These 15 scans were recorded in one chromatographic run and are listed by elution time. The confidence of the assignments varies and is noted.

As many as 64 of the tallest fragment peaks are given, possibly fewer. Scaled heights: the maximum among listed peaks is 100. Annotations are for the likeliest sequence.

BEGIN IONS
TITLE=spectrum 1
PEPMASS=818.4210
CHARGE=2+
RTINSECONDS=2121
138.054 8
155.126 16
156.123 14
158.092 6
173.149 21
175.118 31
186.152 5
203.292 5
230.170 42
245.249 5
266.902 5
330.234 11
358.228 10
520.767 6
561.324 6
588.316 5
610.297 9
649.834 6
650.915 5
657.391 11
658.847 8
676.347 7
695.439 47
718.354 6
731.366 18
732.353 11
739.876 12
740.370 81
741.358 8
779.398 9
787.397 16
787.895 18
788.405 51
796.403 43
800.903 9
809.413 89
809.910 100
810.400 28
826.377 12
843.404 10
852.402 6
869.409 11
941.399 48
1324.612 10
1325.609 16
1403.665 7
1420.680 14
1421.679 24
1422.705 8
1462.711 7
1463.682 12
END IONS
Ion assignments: 175.118 = y1 +R | 695.439 = y3 +K[+229.1629]Y | 358.228 = b1 +[+229.1629]-Q | 610.297 = b3 +TE[+21.9819] | 826.377 = b5 +SE | 941.399 = b6 +D | 649.834 = b7²⁺ +K[+229.1629] | 731.366 = b8²⁺ +Y | 158.092 = y1-NH3 | 330.234 = a1 | 809.413 = precursor-H2O²⁺ | 809.910 = precursor-NH3²⁺ | 230.170 = intact tag
Likeliest peptide: [+229.1629]-QTESEDK[+229.1629]YR and a sodium ion in place of a proton (+21.982 Da), position not fixed by the fragments
Posterior probability: 90%

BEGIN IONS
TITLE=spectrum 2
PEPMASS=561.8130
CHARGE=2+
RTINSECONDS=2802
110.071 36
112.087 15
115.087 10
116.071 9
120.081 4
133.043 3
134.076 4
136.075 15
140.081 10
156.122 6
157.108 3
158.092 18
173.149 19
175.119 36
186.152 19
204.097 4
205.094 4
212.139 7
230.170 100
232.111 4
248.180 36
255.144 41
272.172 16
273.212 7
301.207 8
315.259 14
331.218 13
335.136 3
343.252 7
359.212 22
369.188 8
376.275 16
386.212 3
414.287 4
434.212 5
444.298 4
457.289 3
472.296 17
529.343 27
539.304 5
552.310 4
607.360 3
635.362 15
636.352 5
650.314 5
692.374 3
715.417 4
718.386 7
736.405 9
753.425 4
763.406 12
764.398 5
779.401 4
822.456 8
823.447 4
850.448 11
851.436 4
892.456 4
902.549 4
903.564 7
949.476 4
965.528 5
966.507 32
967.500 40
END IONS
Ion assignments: 175.119 = y1 +R | 272.172 = y2 +P | 386.212 = y3 +N | 763.406 = y6 +LYT | 359.212 = b1 +[+229.1629]-E | 472.296 = b2 +L | 635.362 = b3 +Y | 736.405 = b4 +T | 850.448 = b5 +N | 157.108 = y1-H2O | 158.092 = y1-NH3 | 255.144 = y2-NH3 | 369.188 = y3-NH3 | 331.218 = a1 | 444.298 = a2 | 607.360 = a3 | 822.456 = a5 | 552.310 = precursor-H2O²⁺ | 112.087 = imm R-NH3 | 136.075 = imm Y | 230.170 = intact tag
Likeliest peptide: [+229.1629]-ELYTNPR picked at isotope +1
Posterior probability: 99%
Modifications: a TMT 6/10/11-plex tag on the N-terminus; Calculated monoisotopic mass: 1120.6080 Da; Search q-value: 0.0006

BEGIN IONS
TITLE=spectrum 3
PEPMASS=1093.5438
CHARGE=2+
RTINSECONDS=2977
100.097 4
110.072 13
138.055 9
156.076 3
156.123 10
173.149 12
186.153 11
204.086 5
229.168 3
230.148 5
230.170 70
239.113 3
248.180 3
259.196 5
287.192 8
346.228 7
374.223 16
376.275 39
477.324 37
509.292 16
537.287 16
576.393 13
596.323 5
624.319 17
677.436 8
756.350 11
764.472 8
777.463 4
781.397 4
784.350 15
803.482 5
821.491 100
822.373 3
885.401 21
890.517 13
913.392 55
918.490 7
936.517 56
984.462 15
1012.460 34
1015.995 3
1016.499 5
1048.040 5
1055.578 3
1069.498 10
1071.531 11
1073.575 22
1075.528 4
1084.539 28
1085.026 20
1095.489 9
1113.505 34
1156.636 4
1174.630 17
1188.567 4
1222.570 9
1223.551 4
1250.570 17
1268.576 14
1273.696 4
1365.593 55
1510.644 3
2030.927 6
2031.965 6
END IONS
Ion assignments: 376.275 = y1 +K[+229.1629] | 477.324 = y2 +T | 576.393 = y3 +V | 677.436 = y4 +T | 764.472 = y5 +S | 821.491 = y6 +G | 936.517 = y7 +D | 1073.575 = y8 +H | 1174.630 = y9 +T | 1273.696 = y10 +V | 287.192 = b1 +[+229.1629]-G | 374.223 = b2 +S | 537.287 = b3 +Y | 624.319 = b4 +S | 784.350 = b5 +C[+57.0215] | 913.392 = b6 +E | 1012.460 = b7 +V | 1113.505 = b8 +T | 1250.570 = b9 +H | 1365.593 = b10 +D | 803.482 = y6-H2O | 1055.578 = y8-H2O | 1095.489 = b8-H2O | 259.196 = a1 | 346.228 = a2 | 509.292 = a3 | 596.323 = a4 | 756.350 = a5 | 885.401 = a6 | 984.462 = a7 | 1222.570 = a9 | 1084.539 = precursor-H2O²⁺ | 1085.026 = precursor-NH3²⁺ | 239.113 = int TH | 110.072 = imm H | 230.170 = intact tag
Likeliest peptide: [+229.1629]-GSYSC[+57.0215]EVTHDGSTVTK[+229.1629]
Posterior probability: 75%

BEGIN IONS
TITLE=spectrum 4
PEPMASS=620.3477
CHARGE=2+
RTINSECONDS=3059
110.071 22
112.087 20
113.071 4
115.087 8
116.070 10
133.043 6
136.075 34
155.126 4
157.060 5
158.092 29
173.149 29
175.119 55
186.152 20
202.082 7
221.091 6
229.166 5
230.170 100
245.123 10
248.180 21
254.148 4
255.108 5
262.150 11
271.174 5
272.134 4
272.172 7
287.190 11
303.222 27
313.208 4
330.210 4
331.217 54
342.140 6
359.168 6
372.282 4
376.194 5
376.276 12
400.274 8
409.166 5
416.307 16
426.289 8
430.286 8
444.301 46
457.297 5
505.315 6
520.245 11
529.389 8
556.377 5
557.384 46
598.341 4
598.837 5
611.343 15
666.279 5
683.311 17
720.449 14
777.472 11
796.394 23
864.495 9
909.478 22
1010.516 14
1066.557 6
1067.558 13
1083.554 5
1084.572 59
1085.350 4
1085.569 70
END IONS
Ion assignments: 175.119 = y1 +R | 262.150 = y2 +S | 376.194 = y3 +N | 520.245 = y5 +SG | 683.311 = y6 +Y | 796.394 = y7 +I | 909.478 = y8 +I | 331.217 = b1 +[+229.1629]-T | 444.301 = b2 +I | 557.384 = b3 +I | 720.449 = b4 +Y | 864.495 = b6 +SG | 158.092 = y1-NH3 | 245.123 = y2-NH3 | 359.168 = y3-NH3 | 666.279 = y6-NH3 | 426.289 = b2-H2O | 303.222 = a1 | 416.307 = a2 | 529.389 = a3 | 611.343 = precursor-H2O²⁺ | 202.082 = int NS | 112.087 = imm R-NH3 | 136.075 = imm Y | 230.170 = intact tag
Likeliest peptide: [+229.1629]-TIIYSGNSR
Posterior probability: 85%
Modifications: a TMT 6/10/11-plex tag on the N-terminus; Calculated monoisotopic mass: 1238.6822 Da

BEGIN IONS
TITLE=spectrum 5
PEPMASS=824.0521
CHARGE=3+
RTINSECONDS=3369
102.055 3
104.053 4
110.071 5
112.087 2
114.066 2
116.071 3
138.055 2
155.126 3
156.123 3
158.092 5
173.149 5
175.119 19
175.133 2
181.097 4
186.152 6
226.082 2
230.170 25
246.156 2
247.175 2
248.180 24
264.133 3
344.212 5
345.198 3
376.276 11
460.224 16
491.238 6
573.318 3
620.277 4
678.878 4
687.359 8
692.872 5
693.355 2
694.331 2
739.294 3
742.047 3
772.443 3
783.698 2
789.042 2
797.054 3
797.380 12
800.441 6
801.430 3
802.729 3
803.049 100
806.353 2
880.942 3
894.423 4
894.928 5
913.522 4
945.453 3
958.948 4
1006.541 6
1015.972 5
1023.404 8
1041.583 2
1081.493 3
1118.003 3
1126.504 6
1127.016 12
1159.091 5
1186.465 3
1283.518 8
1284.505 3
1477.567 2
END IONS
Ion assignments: 175.119 = y1 +R | 246.156 = y2 +A | 491.238 = y4 +NM | 344.212 = b1 +[+229.1629]-N | 573.318 = b3 +TQ | 687.359 = b4 +N | 800.441 = b5 +L | 913.522 = b6 +L | 1041.583 = b7 +Q | 158.092 = y1-NH3 | 772.443 = a5 | 102.055 = imm E | 104.053 = imm M | 112.087 = imm R-NH3 | 230.170 = intact tag
Likeliest peptide: [+229.1629]-NTQNLLQM[+15.9949]PYGC[+57.0215]GEQNMAR
Posterior probability: 90%
Could also be: [+229.1629]-NTQNLLQMP[+15.9949]YGC[+57.0215]GEQNMAR (5%)
Modifications: a TMT 6/10/11-plex tag on the N-terminus, oxidation on M8 and carbamidomethylation on C12; Calculated monoisotopic mass: 2469.1402 Da; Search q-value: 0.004

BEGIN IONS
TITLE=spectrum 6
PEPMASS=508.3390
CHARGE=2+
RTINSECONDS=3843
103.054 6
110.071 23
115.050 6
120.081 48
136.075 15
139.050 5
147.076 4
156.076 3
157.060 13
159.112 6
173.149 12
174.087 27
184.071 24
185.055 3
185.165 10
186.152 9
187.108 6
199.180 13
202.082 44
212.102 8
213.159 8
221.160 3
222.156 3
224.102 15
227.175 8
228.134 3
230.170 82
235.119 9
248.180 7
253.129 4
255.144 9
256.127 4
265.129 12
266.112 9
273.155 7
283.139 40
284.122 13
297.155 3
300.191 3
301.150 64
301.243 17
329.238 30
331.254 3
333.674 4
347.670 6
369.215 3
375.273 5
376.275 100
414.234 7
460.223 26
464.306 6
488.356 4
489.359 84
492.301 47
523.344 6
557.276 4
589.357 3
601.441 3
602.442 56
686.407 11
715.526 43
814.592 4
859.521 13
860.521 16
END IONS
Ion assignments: 376.275 = y1 +K[+229.1629] | 489.359 = y2 +I | 602.442 = y3 +L | 715.526 = y4 +L | 814.592 = y5 +V | 202.082 = b2 +NS | 301.150 = b3 +V | 414.234 = b4 +L | 184.071 = b2-H2O | 185.055 = b2-NH3 | 283.139 = b3-H2O | 284.122 = b3-NH3 | 174.087 = a2 | 273.155 = a3 | 159.112 = int SV-CO | 185.165 = int VL-CO | 187.108 = int SV | 199.180 = int LL-CO | 213.159 = int VL | 227.175 = int LL | 300.191 = int SVL | 230.170 = intact tag
Likeliest peptide: NSVLLIK[+229.1629]
Posterior probability: 98%
Modifications: a TMT 6/10/11-plex tag on K7; Calculated monoisotopic mass: 1014.6640 Da; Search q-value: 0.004

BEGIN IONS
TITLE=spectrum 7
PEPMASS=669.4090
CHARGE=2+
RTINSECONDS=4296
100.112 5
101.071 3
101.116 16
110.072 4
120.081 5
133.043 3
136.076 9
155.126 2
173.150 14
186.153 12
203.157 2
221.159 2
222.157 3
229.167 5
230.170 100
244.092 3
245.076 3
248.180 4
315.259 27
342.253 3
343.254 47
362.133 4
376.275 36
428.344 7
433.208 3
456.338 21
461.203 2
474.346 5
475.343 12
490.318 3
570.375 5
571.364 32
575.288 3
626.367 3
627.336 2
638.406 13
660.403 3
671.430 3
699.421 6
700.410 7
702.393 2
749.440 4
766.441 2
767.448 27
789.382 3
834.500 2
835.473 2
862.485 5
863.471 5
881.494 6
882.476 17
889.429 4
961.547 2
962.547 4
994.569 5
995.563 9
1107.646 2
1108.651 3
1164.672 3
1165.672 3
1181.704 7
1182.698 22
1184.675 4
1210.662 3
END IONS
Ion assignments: 376.275 = y1 +K[+229.1629] | 475.343 = y2 +V | 638.406 = y3 +Y | 767.448 = y4 +E | 882.476 = y5 +N[+0.9840] | 995.563 = y6 +I | 343.254 = b1 +[+229.1629]-L | 456.338 = b2 +I | 571.364 = b3 +N[+0.9840] | 700.410 = b4 +E | 863.471 = b5 +Y | 962.547 = b6 +V | 749.440 = y4-H2O | 315.259 = a1 | 428.344 = a2 | 835.473 = a5 | 660.403 = precursor-H2O²⁺ | 245.076 = int N[+0.9840]E | 136.076 = imm Y | 230.170 = intact tag
Likeliest peptide: [+229.1629]-LIN[+0.9840]EYVK[+229.1629]
Posterior probability: 99%
Modifications: a TMT 6/10/11-plex tag on the N-terminus, deamidation on N3 and a TMT 6/10/11-plex tag on K7; Calculated monoisotopic mass: 1336.8008 Da; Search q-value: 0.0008

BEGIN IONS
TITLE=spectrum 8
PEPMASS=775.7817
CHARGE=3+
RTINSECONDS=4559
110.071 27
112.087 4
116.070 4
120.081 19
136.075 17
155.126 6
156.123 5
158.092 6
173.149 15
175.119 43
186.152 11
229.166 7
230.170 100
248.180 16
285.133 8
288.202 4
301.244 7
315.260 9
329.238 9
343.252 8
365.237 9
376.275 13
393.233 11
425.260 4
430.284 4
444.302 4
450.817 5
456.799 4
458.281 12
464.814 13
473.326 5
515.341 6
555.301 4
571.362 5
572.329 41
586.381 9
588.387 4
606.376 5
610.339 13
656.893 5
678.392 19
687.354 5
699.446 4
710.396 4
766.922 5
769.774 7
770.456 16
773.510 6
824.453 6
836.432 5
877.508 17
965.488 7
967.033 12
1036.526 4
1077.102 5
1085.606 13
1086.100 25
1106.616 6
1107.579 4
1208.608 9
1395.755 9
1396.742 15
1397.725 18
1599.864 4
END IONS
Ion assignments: 175.119 = y1 +R | 288.202 = y2 +L | 425.260 = y3 +H | 572.329 = y4 +F | 687.354 = y5 +N[+0.9840] | 1397.725 = y12 | 329.238 = b1 +[+229.1629]-V | 458.281 = b2 +E | 571.362 = b3 +L | 464.814 = b4²⁺ +K[+229.1629] | 606.376 = b7²⁺ +PGE | 656.893 = b8²⁺ +T | 770.456 = b10²⁺ +LN | 877.508 = b12²⁺ +VN[+0.9840] | 158.092 = y1-NH3 | 555.301 = y4-NH3 | 301.244 = a1 | 430.284 = a2 | 769.774 = precursor-H2O³⁺ | 110.071 = imm H | 112.087 = imm R-NH3 | 120.081 = imm F | 230.170 = intact tag
Likeliest peptide: [+229.1629]-VELK[+229.1629]PGETLNVN[+0.9840]FHLR
Posterior probability: 99%
Modifications: a TMT 6/10/11-plex tag on the N-terminus, a TMT 6/10/11-plex tag on K4 and deamidation on N12; Calculated monoisotopic mass: 2324.3258 Da; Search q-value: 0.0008

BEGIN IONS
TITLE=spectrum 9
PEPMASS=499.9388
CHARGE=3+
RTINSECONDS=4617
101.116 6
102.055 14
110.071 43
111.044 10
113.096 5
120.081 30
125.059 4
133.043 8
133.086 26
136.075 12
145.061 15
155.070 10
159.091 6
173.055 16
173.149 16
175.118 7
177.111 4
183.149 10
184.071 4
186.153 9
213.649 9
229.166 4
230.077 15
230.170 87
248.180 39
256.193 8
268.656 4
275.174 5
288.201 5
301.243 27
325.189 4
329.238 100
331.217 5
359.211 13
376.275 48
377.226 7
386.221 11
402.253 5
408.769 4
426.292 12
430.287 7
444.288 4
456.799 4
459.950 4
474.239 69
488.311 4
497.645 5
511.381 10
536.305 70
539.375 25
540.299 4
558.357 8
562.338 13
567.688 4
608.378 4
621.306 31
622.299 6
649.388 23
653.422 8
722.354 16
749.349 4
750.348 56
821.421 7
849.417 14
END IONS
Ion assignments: 376.275 = y1 +K[+229.1629] | 536.305 = y2 +C[+57.0215] | 268.656 = y2²⁺ | 649.388 = y3 +L | 359.211 = b1 +[+229.1629]-E | 474.239 = b2 +N[+0.9840] | 621.306 = b3 +F | 750.348 = b4 +E | 849.417 = b5 +V | 331.217 = a1 | 722.354 = a4 | 821.421 = a5 | 102.055 = imm E | 120.081 = imm F | 133.043 = imm C(cam) | 230.170 = intact tag
Likeliest peptide: [+229.1629]-EN[+0.9840]FEVLC[+57.0215]K[+229.1629]
Posterior probability: 99%
Modifications: a TMT 6/10/11-plex tag on the N-terminus, deamidation on N2, carbamidomethylation on C7 and a TMT 6/10/11-plex tag on K8; Calculated monoisotopic mass: 1496.7951 Da; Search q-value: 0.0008

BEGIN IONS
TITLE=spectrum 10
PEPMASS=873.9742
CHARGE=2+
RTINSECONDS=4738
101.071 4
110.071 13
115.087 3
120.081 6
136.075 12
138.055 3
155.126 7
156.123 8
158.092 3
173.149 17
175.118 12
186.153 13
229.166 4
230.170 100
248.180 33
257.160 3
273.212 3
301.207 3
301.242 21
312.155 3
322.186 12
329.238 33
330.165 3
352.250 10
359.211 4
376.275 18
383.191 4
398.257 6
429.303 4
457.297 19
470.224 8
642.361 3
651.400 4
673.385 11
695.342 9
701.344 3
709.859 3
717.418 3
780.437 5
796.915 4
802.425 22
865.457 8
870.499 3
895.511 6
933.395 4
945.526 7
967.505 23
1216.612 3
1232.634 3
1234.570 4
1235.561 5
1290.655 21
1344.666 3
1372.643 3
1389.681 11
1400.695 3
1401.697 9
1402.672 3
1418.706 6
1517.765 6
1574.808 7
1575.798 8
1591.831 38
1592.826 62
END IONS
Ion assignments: 376.275 = y1 +K[+229.1629] | 651.400 = y3 +FQ | 802.425 = y4 +E[+21.9819] | 1290.655 = y8 | 1418.706 = y9 +Q | 709.859 = y9²⁺ | 329.238 = b1 +[+229.1629]-V | 457.297 = b2 +Q | 717.418 = b4 +PY | 945.526 = b6 +LD | 1400.695 = y9-H2O | 1401.697 = y9-NH3 | 701.344 = y9-NH3²⁺ | 301.242 = a1 | 429.303 = a2 | 865.457 = precursor-NH3²⁺ | 101.071 = imm Q | 120.081 = imm F | 136.075 = imm Y | 230.170 = intact tag
Likeliest peptide: [+229.1629]-VQPYLDEFQK[+229.1629], carrying a sodium ion in place of a proton (+21.982 Da) at an undetermined site
Posterior probability: 90%

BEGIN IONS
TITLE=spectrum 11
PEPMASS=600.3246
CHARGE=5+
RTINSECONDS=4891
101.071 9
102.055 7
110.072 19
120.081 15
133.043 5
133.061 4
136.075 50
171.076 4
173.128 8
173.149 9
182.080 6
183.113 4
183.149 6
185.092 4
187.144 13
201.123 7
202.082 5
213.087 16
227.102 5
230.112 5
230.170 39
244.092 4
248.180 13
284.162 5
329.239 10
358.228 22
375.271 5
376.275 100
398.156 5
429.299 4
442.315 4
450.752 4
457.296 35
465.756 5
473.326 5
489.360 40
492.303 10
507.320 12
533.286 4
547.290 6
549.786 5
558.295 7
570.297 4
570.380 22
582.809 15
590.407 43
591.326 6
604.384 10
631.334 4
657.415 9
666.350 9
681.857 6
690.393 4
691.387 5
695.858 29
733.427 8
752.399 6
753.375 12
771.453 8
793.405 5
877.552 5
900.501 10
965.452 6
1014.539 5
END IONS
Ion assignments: 376.275 = y1 +K[+229.1629] | 489.360 = y2 +I | 590.407 = y3 +T | 877.552 = y6 +STV | 358.228 = b1 +[+229.1629]-Q | 457.296 = b2 +V | 570.380 = b3 +L | 657.415 = b4 +S | 771.453 = b5 +N | 900.501 = b6 +E | 1014.539 = b7 +N | 429.299 = a2 | 173.128 = int LS-CO | 183.113 = int LS-H2O | 201.123 = int LS | 202.082 = int SN | 230.112 = int TQ | 244.092 = int NE | 101.071 = imm Q | 102.055 = imm E | 136.075 = imm Y | 230.170 = intact tag
Likeliest peptide: [+229.1629]-QVLSNENTQLNSNN[+0.9840]GYLSTVTIK[+229.1629] picked at isotope +1
Posterior probability: 60%
Could also be: [+229.1629]-QVLSNENTQLN[+0.9840]SNNGYLSTVTIK[+229.1629] picked at isotope +1 (15%); [+229.1629]-QVLSNENTQLNSN[+0.9840]NGYLSTVTIK[+229.1629] picked at isotope +1 (10%)

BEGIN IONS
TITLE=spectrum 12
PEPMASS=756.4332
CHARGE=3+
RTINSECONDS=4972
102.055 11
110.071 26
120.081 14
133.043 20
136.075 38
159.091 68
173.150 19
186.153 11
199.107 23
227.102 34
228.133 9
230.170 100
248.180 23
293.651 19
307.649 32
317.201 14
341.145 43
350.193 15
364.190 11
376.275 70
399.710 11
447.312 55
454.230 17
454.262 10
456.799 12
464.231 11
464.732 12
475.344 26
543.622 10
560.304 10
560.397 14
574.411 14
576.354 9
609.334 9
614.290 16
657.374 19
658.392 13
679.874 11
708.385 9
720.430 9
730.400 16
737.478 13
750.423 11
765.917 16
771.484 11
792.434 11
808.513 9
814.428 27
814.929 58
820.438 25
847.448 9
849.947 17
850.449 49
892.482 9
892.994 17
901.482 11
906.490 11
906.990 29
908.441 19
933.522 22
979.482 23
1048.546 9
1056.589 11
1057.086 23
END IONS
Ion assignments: 376.275 = y1 +K[+229.1629] | 475.344 = y2 +V | 574.411 = y3 +V | 737.478 = y4 +Y | 808.513 = y5 +A | 679.874 = b9²⁺ | 730.400 = b10²⁺ +T | 765.917 = b11²⁺ +A | 847.448 = b12²⁺ +Y | 136.075 = imm Y | 159.091 = imm W | 230.170 = intact tag
Likeliest peptide: [+229.1629]-QYRPPSTWLTAYVVK[+229.1629]
Posterior probability: 75%

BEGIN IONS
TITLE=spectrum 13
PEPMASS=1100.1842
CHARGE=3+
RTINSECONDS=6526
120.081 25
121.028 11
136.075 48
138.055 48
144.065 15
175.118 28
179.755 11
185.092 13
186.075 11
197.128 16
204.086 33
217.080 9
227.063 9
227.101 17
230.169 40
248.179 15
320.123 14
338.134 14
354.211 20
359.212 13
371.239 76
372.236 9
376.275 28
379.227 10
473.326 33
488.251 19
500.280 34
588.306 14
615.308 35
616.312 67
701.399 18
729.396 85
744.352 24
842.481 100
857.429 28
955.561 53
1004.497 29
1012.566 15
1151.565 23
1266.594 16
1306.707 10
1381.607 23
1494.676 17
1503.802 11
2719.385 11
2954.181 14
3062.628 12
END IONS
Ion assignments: 175.118 = y1 +R | 371.239 = y3 +PV | 500.280 = y4 +E | 615.308 = y5 +D | 744.352 = y6 +E | 857.429 = y7 +L | 1004.497 = y8 +F | 1151.565 = y9 +F | 1266.594 = y10 +D | 1381.607 = y11 +D | 359.212 = b1 +[+229.1629]-E | 488.251 = b2 +E | 616.312 = b3 +Q | 729.396 = b4 +L | 842.481 = b5 +L | 955.561 = b6 +L | 354.211 = y3-NH3 | 701.399 = a4 | 197.128 = int PV | 217.080 = int TD | 227.101 = int EP | 120.081 = imm F | 230.169 = intact tag
Likeliest peptide: [+229.1629]-EEQLLLGTTDEDDDLDDFFLEDEPVR picked at isotope +1
Posterior probability: 99%
Modifications: a TMT 6/10/11-plex tag on the N-terminus; Calculated monoisotopic mass: 3296.5299 Da; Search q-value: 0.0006

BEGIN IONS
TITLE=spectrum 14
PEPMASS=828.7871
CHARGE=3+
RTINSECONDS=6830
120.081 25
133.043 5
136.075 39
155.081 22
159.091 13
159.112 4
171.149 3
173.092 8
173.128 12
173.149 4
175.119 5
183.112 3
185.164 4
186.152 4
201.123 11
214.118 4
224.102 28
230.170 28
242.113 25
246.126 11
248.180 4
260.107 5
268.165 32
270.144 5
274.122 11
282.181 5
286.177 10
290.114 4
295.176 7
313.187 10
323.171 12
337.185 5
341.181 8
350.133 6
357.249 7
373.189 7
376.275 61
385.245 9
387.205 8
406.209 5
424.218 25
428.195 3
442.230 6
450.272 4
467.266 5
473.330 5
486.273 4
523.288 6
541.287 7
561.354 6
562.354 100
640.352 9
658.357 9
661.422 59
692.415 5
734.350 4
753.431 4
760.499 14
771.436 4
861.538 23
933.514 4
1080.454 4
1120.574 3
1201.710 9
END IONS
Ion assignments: 376.275 = y1 +K[+229.1629] | 562.354 = y2 +W | 661.422 = y3 +V | 861.538 = y5 +TV | 1201.710 = y9 | 173.092 = b2 +AT | 286.177 = b3 +L | 385.245 = b4 +V | 658.357 = b6 +C[+57.0215]L | 771.436 = b7 +I | 1120.574 = b10 +SDF | 155.081 = b2-H2O | 268.165 = b3-H2O | 640.352 = b6-H2O | 753.431 = b7-H2O | 357.249 = a4 | 173.128 = int IS-CO | 183.112 = int IS-H2O | 201.123 = int IS | 224.102 = int PGS-H2O | 242.113 = int PGS | 246.126 = int C[+57.0215]L-CO | 260.107 = int VC[+57.0215] | 274.122 = int C[+57.0215]L | 341.181 = int PGSV | 350.133 = int SDF | 373.189 = int LVC[+57.0215] | 387.205 = int C[+57.0215]LI | 442.230 = int PGSVT | 486.273 = int LVC[+57.0215]L | 120.081 = imm F | 133.043 = imm C(cam) | 136.075 = imm Y | 159.091 = imm W | 230.170 = intact tag
Likeliest peptide: ATLVC[+57.0215]LISDFYPGSVTVVWK[+229.1629]
Posterior probability: 99%
Modifications: carbamidomethylation on C5 and a TMT 6/10/11-plex tag on K20; Calculated monoisotopic mass: 2483.3337 Da; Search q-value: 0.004

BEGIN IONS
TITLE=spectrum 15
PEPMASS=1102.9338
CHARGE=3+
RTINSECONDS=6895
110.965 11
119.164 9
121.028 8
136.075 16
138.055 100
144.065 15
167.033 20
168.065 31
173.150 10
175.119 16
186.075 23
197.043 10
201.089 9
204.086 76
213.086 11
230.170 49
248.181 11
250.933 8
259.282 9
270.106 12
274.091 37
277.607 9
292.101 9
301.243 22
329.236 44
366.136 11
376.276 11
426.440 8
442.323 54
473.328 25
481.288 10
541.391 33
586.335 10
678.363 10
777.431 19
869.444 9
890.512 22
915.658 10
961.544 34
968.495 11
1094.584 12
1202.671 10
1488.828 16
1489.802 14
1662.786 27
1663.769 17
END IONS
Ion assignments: 175.119 = y1 +R | 1094.584 = y10 | 1488.828 = y14 | 678.363 = b4 | 777.431 = b5 +V | 890.512 = b6 +L | 961.544 = b7 +A | 136.075 = imm Y | 230.170 = intact tag
Likeliest peptide: [+229.1629]-EYGVVLAPDGSTVAVEPLLAGLWAGLQGHR picked at isotope +2
Posterior probability: 60%

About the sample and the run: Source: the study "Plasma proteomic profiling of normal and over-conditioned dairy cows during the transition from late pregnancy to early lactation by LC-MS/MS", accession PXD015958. The origin of the sample is Bos taurus. Sample conditions: strain: Holstein; material: blood plasma. The peptides come from proteins digested with trypsin. Measured on Q Exactive Plus.